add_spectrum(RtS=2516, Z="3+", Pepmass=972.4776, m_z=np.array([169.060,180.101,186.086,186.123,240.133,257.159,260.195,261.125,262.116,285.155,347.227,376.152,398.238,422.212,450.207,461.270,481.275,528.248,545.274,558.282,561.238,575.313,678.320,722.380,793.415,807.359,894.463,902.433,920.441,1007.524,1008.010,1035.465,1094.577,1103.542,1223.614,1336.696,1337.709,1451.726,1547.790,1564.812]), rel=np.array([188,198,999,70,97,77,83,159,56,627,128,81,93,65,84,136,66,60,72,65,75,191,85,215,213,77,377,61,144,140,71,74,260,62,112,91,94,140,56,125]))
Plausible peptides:
1) ANVLM(+15.99)LDEPTNHLDLESITAFNNSLK (99%)
Molecular formula: C126H203N33O44S; Monoisotopic mass: 2914.4382 Da; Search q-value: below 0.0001; Species: Flavobacterium johnsoniae; Residues the ladder does not order: A1-N2, L6-E8, P9-H12, S17-I18, L25-K26
Assigned peaks: 186.086 [b2] | 285.155 [b3] | 894.463 [y8] | 1094.577 [y10] | 722.380 [y6] | 793.415 [y7] | 575.313 [y5] | 169.060 [b2-NH3] | 261.125 [int LM(+15.99)] | 1451.726 [y13] | 461.270 [y4] | 347.227 [y3] | 1564.812 [y14] | 1223.614 [y11] | 1337.709 [y12 isotope] | 398.238 [b4] | 1336.696 [y12] | 678.320 [int PTNHLD] | 450.207 [int PTNH] | 260.195 [y2] | 376.152 [int M(+15.99)LD] | 257.159 [a3] | 545.274 [b5] | 481.275 [b5-CH4SO] | 558.282 [y5-NH3] | 902.433 [b8] | 528.248 [b5-NH3] | 262.116 [int FN] | 1547.790 [y14-NH3]

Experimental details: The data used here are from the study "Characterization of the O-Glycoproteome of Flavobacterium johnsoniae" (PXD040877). Organism: Flavobacterium johnsoniae UW101. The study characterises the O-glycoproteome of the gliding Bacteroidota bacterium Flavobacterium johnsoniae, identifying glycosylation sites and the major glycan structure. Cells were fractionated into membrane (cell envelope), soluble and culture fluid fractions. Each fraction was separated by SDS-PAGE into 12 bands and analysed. Protease used: trypsin. Spectra from Orbitrap Fusion Lumos.